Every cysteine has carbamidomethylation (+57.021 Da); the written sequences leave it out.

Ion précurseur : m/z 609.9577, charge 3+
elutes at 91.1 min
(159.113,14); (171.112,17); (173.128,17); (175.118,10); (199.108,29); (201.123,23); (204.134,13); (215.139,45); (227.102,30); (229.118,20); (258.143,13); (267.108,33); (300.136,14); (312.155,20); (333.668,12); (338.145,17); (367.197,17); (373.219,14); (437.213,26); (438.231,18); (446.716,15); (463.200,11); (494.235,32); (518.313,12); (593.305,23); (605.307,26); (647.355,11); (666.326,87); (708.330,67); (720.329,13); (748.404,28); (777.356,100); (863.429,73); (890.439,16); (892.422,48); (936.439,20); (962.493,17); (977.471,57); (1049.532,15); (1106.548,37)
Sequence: HEAVGVDLDPEPMAYGK
Reliability: 99%
Modified residues: none; Chemical formula: C80H122N20O27S; Calculated monoisotopic mass: 1826.8509 Da; Error: +0.2 ppm; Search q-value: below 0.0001; Taxon: Bdellovibrio bacteriovorus; Measured neutral mass: 1826.851 Da; Order taken from the database: H1-E2, L8-D9, P10-E11, P12-M13, G16-K17
Fragment ions: y2 (204.13), y3 (367.20), y4 (438.23), y6 (666.33), y6++ (333.67), y8 (892.42), y8++ (446.72), b2 (267.11), b3 (338.15), b4 (437.21), b5 (494.24), b6 (593.31), b7 (708.33), b9 (936.44), y7-H2O (777.36), internal AV (171.11), internal PE-CO (199.11), internal DL-CO (201.12), internal PE (227.10), internal DL (229.12), internal PMA (300.14), internal PMAY (463.20)

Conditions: Sample conditions: organism: Bdellovibrio bacteriovorus; material: cells; extract: whole cell extract; method: Q Exactive, HCD, 120 min gradient. Enzyme used for proteolysis: trypsin. Acquired with HCD fragmentation.